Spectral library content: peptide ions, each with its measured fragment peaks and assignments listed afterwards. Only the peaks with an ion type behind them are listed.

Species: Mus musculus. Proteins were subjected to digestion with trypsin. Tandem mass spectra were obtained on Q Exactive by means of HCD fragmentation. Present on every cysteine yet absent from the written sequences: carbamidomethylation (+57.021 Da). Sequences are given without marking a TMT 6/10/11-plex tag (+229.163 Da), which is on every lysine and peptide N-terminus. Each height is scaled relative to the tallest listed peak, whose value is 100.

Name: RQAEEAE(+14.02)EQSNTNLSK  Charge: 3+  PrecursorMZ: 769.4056
102.056	8	immonium E
202.083	4	int. SN
216.098	11	int. QS
230.171	50	whole tag
357.709	11	b4++
376.276	45	y1
386.271	8	b1
422.230	36	b5++
457.749	28	b6++
463.308	100	y2
529.278	31	b7++
557.373	3	a3
568.340	8	b3-NH3
576.392	32	y3
593.799	40	b8++
648.824	3	b9-H2O++
657.829	22	b9++
658.331	23	b9++ isotope
673.407	10	y4-NH3
690.436	27	y4
697.384	7	b4-NH3
701.345	4	b10++
714.411	4	b4
749.853	3	b11-NH3++
758.369	4	b11++
791.479	14	y5
826.425	8	b5-NH3
843.457	15	b5
865.908	7	b13++
897.461	9	b6-NH3
905.527	8	y6
914.491	16	b6
975.529	3	y7-NH3
992.556	11	y7
1029.552	9	a7
1040.517	4	b7-NH3
1057.550	9	b7
1158.595	3	a8
1186.592	8	b8
Confidence: good, 90%

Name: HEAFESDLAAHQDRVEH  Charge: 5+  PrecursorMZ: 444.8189
102.056	27	immonium E
110.072	93	immonium H
120.081	100	immonium F
156.077	49	y1
181.109	5	int. AH-CO
184.118	8	b1++
209.104	17	int. AH
230.170	31	whole tag
248.640	27	b2++
249.123	12	int. FE-CO
266.125	4	int. HQ
267.109	7	y2-H2O
277.119	10	int. FE
284.158	37	b3++
307.483	5	y7+++
339.235	12	a1
357.693	8	b4++
367.229	42	b1
383.186	4	y6-H2O++
392.191	9	y6++
422.214	16	b5++
456.726	5	b6-H2O++
460.721	15	y7++
496.239	5	y8++
496.272	28	b2
514.238	7	b7-H2O++
523.244	12	b7++
531.760	5	y9++
540.287	4	y4
567.310	46	b3
655.317	8	y5
714.378	11	b4
765.364	6	y6-H2O
766.356	4	y6-NH3
783.375	15	y6
920.435	4	y7
1045.479	4	b7
Confidence: firm, 99%

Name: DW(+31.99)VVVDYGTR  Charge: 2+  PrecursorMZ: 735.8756
112.087	7	immonium R-NH3
136.076	15	immonium Y
158.093	17	y1-NH3
175.119	37	y1
230.170	66	whole tag
259.141	5	y2-NH3
316.162	5	y3-NH3
345.198	16	b1
479.224	10	y4-NH3
496.252	100	y4
535.272	9	a2
563.266	21	b2
634.341	17	a3
662.335	29	b3
733.411	5	a4
761.404	19	b4
860.470	7	b5
975.500	29	b6
1109.527	8	y9-NH3
1126.557	4	y9
Confidence: good, 90%